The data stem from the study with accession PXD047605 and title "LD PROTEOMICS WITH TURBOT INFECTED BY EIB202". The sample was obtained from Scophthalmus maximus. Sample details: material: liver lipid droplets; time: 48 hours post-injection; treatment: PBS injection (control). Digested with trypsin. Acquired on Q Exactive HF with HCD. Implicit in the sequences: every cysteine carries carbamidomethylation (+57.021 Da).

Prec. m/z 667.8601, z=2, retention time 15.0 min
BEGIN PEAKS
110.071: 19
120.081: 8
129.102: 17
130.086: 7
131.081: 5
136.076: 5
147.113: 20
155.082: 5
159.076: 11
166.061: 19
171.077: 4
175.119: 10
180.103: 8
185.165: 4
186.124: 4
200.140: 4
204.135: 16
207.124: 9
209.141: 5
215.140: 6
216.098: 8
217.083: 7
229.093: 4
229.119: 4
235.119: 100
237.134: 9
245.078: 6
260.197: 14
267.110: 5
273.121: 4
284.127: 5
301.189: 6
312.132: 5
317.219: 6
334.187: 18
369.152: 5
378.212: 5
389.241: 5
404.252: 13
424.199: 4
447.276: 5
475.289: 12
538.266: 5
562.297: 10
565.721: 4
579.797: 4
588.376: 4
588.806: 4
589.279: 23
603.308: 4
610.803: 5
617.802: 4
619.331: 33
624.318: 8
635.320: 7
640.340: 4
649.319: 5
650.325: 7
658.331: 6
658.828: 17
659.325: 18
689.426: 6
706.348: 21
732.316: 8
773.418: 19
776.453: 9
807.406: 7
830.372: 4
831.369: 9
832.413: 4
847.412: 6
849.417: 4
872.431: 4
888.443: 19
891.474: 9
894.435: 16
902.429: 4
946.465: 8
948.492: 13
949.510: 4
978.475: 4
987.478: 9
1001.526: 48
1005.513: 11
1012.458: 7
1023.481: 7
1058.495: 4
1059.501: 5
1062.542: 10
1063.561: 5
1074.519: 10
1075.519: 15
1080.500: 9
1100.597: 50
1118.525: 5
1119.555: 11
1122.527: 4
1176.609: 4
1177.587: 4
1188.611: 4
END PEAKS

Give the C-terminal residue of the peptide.
K, lysine.

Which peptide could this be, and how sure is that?
  PHVIDGNNVELK (99%)

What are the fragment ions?
147.113 y1, 260.197 y2, 389.241 y3, 773.418 y7, 888.443 y8, 1001.526 y9, 1100.597 y10, 235.119 b2, 334.187 b3, 447.276 b4, 562.297 b5, 619.331 b6, 847.412 b8, 424.199 b8++, 946.465 b9, 1075.519 b10, 538.266 b10++, 1188.611 b11, 129.102 y1-H2O, 130.086 y1-NH3, 378.212 y7-H2O++, 830.372 b8-NH3, 1058.495 b10-NH3, 207.124 a2, 209.141 internal HV-CO, 229.093 internal NN, 229.119 internal ID, 237.134 internal HV, 110.071 immonium H

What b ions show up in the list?
b2, b3, b4, b5, b6, b8, b9, b10 and b11.

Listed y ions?
y1, y2, y3, y7, y8, y9 and y10.

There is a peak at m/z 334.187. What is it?
m/z 334.187 is labelled b3, which refers to the first 3 residues (PHV), charge 1+.

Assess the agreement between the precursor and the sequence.
Expected m/z 667.8568; deviation +5.0 ppm.